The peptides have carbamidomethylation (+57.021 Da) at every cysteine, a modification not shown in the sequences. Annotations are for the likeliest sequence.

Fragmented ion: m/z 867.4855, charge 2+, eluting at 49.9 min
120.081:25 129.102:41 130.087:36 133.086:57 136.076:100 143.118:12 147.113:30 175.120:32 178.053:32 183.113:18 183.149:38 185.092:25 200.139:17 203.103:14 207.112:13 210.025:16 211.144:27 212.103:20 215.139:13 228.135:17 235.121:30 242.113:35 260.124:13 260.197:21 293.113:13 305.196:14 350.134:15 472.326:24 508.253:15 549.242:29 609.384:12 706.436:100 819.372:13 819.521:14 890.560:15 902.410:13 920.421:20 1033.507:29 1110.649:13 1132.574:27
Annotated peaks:
y1-H2O	129.10
y1-NH3	130.09
imm(Y)	136.08
y1	147.11
y2	260.20
internal YDA	350.13
b9-H2O++	508.25
b4	549.24
b7	819.37
b8-H2O	902.41
b8	920.42
b9	1033.51
b10	1132.57
Peptide call: RNYDAAQTLVQTLIK [near certain, 99%]
Formula: C76H128N22O24
Precursor error: +5.3 ppm
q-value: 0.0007
From protein: Piwi-like protein 1 (XELAEV_18014073mg, A0A974DSV2)
Residues: 514-528
Taxon: Xenopus laevis
Observed mass: 1732.956 Da
Residues whose order the peaks leave open: R1-D4, A5-Q7, Q11-L13

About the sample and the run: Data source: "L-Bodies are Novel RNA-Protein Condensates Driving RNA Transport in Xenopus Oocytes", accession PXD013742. The sample material stems from Xenopus laevis. Proteins were cut into peptides with trypsin. Instrument | Q Exactive.